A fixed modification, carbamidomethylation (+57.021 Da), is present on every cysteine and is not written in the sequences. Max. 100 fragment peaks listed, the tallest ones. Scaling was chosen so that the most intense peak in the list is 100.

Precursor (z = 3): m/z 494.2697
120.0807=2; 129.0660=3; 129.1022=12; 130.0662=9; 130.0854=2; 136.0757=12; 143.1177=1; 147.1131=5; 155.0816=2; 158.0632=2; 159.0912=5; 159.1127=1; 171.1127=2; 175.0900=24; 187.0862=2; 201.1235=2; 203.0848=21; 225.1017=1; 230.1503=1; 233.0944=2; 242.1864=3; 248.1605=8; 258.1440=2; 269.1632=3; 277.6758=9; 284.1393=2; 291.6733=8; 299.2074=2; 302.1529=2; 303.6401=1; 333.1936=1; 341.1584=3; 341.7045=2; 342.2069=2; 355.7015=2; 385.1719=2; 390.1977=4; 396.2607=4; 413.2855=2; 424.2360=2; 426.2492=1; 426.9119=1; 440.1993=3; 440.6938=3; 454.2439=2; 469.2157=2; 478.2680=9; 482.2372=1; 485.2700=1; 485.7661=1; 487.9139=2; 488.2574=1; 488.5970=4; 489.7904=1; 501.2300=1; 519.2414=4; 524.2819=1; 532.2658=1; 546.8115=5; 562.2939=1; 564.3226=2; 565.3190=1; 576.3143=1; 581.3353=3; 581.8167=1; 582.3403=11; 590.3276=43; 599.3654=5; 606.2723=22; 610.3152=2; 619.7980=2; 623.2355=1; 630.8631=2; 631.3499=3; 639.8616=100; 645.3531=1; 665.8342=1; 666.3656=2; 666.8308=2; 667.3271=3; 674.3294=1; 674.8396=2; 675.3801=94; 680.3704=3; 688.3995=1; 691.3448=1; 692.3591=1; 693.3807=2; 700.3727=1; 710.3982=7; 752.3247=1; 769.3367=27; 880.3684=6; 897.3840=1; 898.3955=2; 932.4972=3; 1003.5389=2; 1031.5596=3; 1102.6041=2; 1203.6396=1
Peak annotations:
m/z 147.1131: y1
m/z 248.1605: y2
m/z 489.7904: y9^2
m/z 546.8115: y10^2
m/z 590.3276: y11^2
m/z 639.8616: y12^2
m/z 426.9119: y12^3
m/z 675.3801: y13^2
m/z 203.0848: b2
m/z 302.1529: b3
m/z 532.2658: b10^2
m/z 129.1022: y1-H2O
m/z 130.0854: y1-NH3
m/z 230.1503: y2-H2O
m/z 201.1235: y4-NH3^2
m/z 692.3591: y7-NH3
m/z 581.8167: y11-NH3^2
m/z 631.3499: y12-NH3^2
m/z 284.1393: b3-H2O
m/z 175.0900: a2
m/z 488.5970: p-NH3^3
m/z 129.0660: internal GA
m/z 143.1177: internal AV-CO
m/z 171.1127: internal AV
m/z 258.1440: internal AVS
m/z 136.0757: imm Y
Top candidate: MAVSNIRYGAAVTK
Match confidence: 99%
PTMs: none; Elemental formula: C64H109N19O19S; Calculated monoisotopic mass: 1479.7868 Da; Mass error: +0.3 ppm; Observed mass: 1479.787 Da

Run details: Fragmented by HCD. The sample consists of synthetic peptides.